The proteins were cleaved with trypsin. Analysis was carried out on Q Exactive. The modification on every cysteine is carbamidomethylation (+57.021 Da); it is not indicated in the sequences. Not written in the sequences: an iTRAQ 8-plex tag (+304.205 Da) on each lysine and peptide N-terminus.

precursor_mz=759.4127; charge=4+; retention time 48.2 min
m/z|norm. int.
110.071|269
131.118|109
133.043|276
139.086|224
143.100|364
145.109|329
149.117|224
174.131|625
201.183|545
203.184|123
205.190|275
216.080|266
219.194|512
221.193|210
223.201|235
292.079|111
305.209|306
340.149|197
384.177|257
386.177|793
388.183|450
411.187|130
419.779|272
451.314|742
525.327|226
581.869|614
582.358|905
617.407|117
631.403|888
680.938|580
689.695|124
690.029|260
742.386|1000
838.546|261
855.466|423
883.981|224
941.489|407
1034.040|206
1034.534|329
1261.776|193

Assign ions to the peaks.
133.043: immonium C(cam), 305.209: tag ion, 419.779: b2^2, 451.314: y1, 525.327: b4^2, 581.869: b5^2, 582.358: y2, 631.403: b6^2, 680.938: b7^2, 742.386: y3, 838.546: b2, 855.466: y4, 883.981: b10^2, 941.489: b11^2, 1034.040: b13^2, 1034.534: b13^2 13C, 1261.776: b6

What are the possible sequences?
TKPNLVVCMDDQGLICMK
Confidence in the match: 0.99